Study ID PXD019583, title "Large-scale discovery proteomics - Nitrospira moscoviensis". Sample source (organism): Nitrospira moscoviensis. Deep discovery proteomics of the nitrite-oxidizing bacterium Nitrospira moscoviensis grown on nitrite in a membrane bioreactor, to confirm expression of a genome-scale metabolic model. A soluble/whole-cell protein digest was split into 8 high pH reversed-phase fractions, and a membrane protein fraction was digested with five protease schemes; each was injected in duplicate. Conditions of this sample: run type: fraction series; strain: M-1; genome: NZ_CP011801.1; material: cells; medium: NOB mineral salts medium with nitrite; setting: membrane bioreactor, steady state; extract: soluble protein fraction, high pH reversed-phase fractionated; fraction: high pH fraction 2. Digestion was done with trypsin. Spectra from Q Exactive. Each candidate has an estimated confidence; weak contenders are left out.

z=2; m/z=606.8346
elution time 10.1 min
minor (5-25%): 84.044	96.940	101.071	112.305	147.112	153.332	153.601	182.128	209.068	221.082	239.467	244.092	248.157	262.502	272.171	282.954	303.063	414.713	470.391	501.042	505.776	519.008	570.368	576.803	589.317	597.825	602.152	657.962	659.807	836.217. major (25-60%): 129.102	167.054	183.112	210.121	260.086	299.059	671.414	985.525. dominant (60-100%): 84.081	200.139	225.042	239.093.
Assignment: QVANETGRPLK
Certainty: 90%
PTMs: none
Chemical formula: C51H89N17O17
Error: -6.3 ppm
Matched intensity: 37%
Bond coverage: 4 of 10
Protein match: Putative nickel insertion protein (NITMOv2_0483, A0A0K2G7U4)
Residues: 369-379
Taxon: Nitrospira moscoviensis
Order not fixed by the main ion series: Q1-V2, A3-E5, G7-L10
Peak labels:
mz,ion
84.044,E-H2O immonium
84.081,K-NH3 immonium
101.071,a(1)
129.102,y(1)-H2O
147.112,y(1)
200.139,a(2)
210.121,b(2)-H2O
570.368,y(5)
597.825,parent-H2O^2+
671.414,y(6)
985.525,y(9)